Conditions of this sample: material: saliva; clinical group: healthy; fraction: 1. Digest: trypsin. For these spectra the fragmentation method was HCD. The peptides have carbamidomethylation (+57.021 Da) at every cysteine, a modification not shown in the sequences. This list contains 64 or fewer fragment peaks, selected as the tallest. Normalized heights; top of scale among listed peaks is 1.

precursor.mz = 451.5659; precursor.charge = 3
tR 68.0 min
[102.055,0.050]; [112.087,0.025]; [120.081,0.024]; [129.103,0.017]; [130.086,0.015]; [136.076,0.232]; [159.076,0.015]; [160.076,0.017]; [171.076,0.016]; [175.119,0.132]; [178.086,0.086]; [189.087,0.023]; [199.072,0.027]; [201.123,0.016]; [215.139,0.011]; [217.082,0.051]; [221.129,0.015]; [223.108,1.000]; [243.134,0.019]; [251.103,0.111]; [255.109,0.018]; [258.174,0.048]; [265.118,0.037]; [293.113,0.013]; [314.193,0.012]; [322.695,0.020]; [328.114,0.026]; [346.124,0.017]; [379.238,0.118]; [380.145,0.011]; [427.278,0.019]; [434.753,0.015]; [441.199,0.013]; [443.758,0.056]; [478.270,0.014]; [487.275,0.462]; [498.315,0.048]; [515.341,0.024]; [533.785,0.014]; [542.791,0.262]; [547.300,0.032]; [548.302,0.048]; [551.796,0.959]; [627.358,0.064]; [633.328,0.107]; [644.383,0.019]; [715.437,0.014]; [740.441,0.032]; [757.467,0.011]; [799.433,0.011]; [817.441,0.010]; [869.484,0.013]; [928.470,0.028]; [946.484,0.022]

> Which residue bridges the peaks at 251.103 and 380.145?
The distance between the peaks is 129.042, which fits the residue mass of glutamine (Q) with deamidation, 129.043.

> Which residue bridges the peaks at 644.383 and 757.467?
That is a gap of 113.084, so it matches leucine or isoleucine (L/I) (residue mass 113.084).

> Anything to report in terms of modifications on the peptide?
Yes. To be listed: deamidation on Q3.

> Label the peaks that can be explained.
y1 175.119, y4 515.341, y4++ 258.174, y5 644.383, y5++ 322.695, y6 757.467, y6++ 379.238, y7++ 443.758, y8++ 487.275, y9++ 551.796, y10++ 633.328, b2 251.103, b3 380.145, y2-NH3 314.193, y3-NH3 427.278, y4-NH3 498.315, y5-NH3 627.358, y6-NH3 740.441, y7-NH3 869.484, y7-H2O++ 434.753, y8-H2O++ 478.270, y9-H2O++ 542.791, a2 223.108, internal Q(+0.98)S-CO 189.087, internal Q(+0.98)S-H2O 199.072, internal EL-CO 215.139, internal Q(+0.98)S 217.082, internal EL 243.134, internal YQ(+0.98)-CO 265.118, internal YQ(+0.98) 293.113, internal Q(+0.98)SE-H2O 328.114, internal Q(+0.98)SE 346.124, E immonium 102.055, R-NH3 immonium 112.087, Y immonium 136.076

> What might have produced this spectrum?
SYQ(+0.98)SELEALRR
ID confidence: 0.99
Close rivals: none found